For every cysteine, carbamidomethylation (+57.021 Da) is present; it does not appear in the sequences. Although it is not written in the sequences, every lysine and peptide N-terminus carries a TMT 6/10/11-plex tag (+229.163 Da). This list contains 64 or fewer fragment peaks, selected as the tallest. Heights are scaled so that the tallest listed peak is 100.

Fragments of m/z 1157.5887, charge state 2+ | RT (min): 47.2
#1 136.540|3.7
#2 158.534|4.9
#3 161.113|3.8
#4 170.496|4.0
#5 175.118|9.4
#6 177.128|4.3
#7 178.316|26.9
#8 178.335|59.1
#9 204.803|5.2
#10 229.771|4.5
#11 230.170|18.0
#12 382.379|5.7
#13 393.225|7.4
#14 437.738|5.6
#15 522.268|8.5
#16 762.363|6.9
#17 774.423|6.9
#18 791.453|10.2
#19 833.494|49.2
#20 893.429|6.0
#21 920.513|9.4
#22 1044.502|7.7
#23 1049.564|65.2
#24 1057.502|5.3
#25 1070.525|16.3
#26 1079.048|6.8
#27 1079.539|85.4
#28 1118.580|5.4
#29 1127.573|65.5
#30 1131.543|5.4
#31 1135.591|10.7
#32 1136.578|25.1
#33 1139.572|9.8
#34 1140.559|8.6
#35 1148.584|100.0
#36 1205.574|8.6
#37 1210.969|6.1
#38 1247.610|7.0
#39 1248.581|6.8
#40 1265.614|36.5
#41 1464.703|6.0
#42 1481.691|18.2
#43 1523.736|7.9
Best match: MKDTDSEEEIREAFR
Conf.: 99%
Calculated monoisotopic mass: 2313.1677 Da
Matched intensity: 48%
Cleavages seen: 6 of 14
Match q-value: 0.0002
Source protein: Calmodulin-1 (CALM1, P0DP23)
Protein positions: 77-91
Taxon: Homo sapiens
Stretches of unproven order: M1-D3, T4-D5, S6-E9, I10-R11, A13-F14
What each peak is: 175.118 is y1, 230.170 is whole tag, 393.225 is y3, 522.268 is y4, 762.363 is b9(2+), 774.423 is y6-17, 791.453 is y6, 833.494 is b3, 1049.564 is b5, 1070.525 is b14(2+), 1118.580 is b6-18, 1148.584 is precursor-18(2+), 1248.581 is y10-17, 1265.614 is y10, 1481.691 is y12, 1523.736 is b9

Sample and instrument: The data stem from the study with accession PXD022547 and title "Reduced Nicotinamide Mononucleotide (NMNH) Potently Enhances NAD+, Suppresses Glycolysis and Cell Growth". Taxonomy: Homo sapiens. Experimental condition: material: cultured cells. Protease for the digest: trypsin. The instrument was Orbitrap Fusion Lumos, and the fragmentation method was HCD.